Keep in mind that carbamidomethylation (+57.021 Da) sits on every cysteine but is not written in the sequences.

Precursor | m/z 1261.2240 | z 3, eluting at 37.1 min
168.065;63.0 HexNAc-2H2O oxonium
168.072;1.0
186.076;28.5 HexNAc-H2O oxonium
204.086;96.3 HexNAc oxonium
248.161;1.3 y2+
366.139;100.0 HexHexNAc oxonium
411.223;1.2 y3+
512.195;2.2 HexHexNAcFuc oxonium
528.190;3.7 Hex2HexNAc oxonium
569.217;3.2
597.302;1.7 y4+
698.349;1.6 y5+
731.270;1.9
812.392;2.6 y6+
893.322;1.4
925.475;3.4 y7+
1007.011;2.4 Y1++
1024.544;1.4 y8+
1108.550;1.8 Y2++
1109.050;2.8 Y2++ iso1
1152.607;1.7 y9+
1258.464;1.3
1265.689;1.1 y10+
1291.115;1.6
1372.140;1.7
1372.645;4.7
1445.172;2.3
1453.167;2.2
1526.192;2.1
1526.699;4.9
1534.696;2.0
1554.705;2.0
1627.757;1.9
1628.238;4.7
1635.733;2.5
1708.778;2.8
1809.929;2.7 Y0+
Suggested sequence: LN(HexNAc5Hex5Fuc1)DTTLQVLNTWYTK (confidence 90%)
PTMs: an N-glycan of composition HexNAc5Hex5Fuc1 on N2
Precursor mass error: +0.1 ppm
Explained intensity: 88%
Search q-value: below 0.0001
Observed mass: 3780.650 Da
Residues the ladder does not order: L1-T5, T14-K15

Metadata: The peptides result from digestion with trypsin. Fragmented using HCD.